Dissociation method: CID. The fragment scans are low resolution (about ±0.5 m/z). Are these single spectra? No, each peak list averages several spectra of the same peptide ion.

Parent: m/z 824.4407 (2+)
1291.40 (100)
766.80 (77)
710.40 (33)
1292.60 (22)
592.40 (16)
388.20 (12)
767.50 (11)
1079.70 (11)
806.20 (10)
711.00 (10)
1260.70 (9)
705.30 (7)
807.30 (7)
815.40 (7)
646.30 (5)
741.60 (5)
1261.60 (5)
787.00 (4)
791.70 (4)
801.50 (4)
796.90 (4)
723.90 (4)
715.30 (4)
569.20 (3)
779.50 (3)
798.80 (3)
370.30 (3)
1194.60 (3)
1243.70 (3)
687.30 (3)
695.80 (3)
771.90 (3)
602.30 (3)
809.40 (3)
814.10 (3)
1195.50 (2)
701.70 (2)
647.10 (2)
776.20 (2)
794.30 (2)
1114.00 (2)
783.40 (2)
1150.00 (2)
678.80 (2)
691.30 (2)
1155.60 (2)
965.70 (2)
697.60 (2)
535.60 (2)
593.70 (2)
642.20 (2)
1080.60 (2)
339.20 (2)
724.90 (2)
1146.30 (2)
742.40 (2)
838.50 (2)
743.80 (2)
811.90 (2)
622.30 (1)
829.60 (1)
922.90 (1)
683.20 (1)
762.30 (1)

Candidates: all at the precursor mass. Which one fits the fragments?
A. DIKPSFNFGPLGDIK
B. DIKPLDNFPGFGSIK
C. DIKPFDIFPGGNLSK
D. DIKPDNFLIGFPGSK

Candidate D, DIKPDNFLIGFPGSK. A count of matched b and y ions gives 6 for A, 7 for B, 6 for C and 15 for D.

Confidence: 99%
Marked peaks: 370.30 [y4-H2O], 388.20 [y4], 569.20 [b5], 592.40 [y6], 646.30 [y12++], 687.30 [y7-H2O], 705.30 [y7], 710.40 [y13++], 766.80 [y14++], 801.50 [y8-NH3], 815.40 [p-H2O++], 965.70 [y9], 1079.70 [y10], 1080.60 [y10 isotope], 1194.60 [y11], 1195.50 [y11 isotope], 1243.70 [b11-NH3], 1260.70 [b11], 1261.60 [b11 isotope], 1291.40 [y12], 1292.60 [y12 isotope]